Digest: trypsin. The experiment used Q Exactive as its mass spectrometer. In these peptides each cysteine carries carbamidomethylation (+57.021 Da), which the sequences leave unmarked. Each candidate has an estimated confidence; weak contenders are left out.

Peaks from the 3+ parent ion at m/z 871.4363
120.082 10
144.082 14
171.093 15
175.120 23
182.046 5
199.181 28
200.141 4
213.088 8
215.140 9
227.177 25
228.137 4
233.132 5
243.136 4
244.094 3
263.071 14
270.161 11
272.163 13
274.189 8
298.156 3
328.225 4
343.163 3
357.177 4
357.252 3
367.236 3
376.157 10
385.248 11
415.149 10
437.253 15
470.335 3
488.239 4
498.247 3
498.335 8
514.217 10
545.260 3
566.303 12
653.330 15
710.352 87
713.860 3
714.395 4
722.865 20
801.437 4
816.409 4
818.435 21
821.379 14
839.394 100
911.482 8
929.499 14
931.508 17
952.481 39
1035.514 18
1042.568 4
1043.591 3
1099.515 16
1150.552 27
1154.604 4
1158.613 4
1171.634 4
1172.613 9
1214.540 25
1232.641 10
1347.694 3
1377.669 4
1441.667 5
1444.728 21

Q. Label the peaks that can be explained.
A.
839.394  y7
710.352  y6
952.481  y8
199.181  a2
1150.552  y10-CH4SO
1214.540  y10
227.177  b2
175.120  y1
1035.514  y9-CH4SO
1099.515  y9
653.330  y5
437.253  y3
821.379  y7-H2O
929.499  b9
263.071  int(DM[Oxidation])
272.163  int(LTG)
566.303  y4
385.248  b4
376.157  int(LDM[Oxidation])
215.140  int(LT)
274.189  y2
498.335  b5
911.482  b9-H2O
1441.667  y12
1377.669  y12-CH4SO
200.141  int(NL-CO)
228.137  int(NL)
1171.634  b11
1154.604  b11-NH3
328.225  b3
801.437  b8
357.177  int(LEN)
243.136  int(LE)
470.335  a5
244.094  int(EN)
367.236  b4-H2O
343.163  int(NLD)
357.252  a4

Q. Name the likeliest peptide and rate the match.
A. ILTGLTDSQLENLDM[Oxidation]IEGSEYVR [0.99]

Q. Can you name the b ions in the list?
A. b2, b3, b4, b5, b8, b9 and b11.

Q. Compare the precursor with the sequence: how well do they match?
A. theoretical_mz=871.4302; error=+7.0 ppm.

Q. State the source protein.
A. Protein AIG2 B (AIG2B, Q9MBH2), residues 67 to 89 (not unique: other genes encoding it, 3).